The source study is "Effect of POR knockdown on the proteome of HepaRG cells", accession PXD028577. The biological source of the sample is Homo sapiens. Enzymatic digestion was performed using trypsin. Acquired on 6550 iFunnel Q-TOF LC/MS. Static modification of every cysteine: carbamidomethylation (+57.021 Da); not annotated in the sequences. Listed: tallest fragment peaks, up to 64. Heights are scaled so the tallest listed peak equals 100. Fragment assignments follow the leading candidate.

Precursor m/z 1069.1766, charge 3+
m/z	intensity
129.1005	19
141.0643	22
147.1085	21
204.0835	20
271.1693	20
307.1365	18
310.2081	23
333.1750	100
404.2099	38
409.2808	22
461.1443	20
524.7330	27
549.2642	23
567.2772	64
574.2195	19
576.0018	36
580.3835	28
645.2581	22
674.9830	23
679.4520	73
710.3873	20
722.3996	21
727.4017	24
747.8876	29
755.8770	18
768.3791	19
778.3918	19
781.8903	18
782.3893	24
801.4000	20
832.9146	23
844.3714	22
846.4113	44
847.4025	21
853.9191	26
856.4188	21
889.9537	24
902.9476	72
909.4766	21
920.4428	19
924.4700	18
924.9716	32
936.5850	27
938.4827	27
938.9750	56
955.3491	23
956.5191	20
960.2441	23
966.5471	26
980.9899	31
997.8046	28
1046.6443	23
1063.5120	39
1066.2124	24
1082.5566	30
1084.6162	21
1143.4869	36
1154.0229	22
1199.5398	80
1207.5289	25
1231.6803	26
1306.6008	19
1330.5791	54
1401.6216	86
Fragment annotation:
129.1005 → y1-H2O
333.1750 → y3
404.2099 → y4
549.2642 → y5-H2O
567.2772 → y5
580.3835 → b6
679.4520 → b7
781.8903 → b16^2
782.3893 → b16^2 13C
846.4113 → b17^2
902.9476 → b18^2
938.4827 → b19^2
1063.5120 → precursor-NH3^3
1084.6162 → b11
1199.5398 → y10
1231.6803 → b12
1330.5791 → y11
1401.6216 → y12
Interpretation: KPVIAAVNGYAFGGGCELAMMCDIIYAGEK
How sure: very likely, 90%
Elemental formula: C141H221N35O42S4
Calculated monoisotopic mass: 3204.5116 Da
Precursor error: -1.1 ppm
Intensity explained: 43%
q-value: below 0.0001
From protein: Enoyl-CoA hydratase, mitochondrial (ECHS1, P30084)
Taxon: Homo sapiens
Stretches of unproven order: K1-A6, N8-A11, G13-C16, M21-I25, G28-K30